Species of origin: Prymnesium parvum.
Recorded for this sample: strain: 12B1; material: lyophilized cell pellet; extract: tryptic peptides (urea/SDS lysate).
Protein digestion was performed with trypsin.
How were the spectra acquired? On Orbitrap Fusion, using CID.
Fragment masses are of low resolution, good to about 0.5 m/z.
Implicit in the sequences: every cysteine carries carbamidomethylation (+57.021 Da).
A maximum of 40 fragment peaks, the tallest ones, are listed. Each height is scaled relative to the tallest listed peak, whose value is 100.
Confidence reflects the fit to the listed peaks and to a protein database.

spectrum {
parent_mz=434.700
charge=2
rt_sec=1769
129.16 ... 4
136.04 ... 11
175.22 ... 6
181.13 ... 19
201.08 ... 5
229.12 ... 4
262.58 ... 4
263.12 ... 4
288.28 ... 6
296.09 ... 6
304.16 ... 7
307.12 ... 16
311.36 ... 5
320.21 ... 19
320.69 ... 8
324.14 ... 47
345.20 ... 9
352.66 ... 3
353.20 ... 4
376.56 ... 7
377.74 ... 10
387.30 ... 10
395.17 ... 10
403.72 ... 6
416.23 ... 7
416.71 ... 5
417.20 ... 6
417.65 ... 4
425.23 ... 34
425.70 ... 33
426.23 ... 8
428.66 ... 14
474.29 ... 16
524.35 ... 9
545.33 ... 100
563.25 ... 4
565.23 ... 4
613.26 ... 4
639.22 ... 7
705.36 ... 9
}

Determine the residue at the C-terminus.
Arginine, R.

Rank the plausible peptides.
1. YCAEGLR - 0.99

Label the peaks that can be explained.
175.22 y(1); 288.28 y(2); 296.09 a(2); 307.12 b(2)-NH3; 324.14 b(2); 345.20 y(3); 353.20 y(6)++; 395.17 b(3); 425.23 p-H2O++; 474.29 y(4); 524.35 b(4); 545.33 y(5); 563.25 b(5)-H2O; 705.36 y(6)

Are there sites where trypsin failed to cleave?
It has none.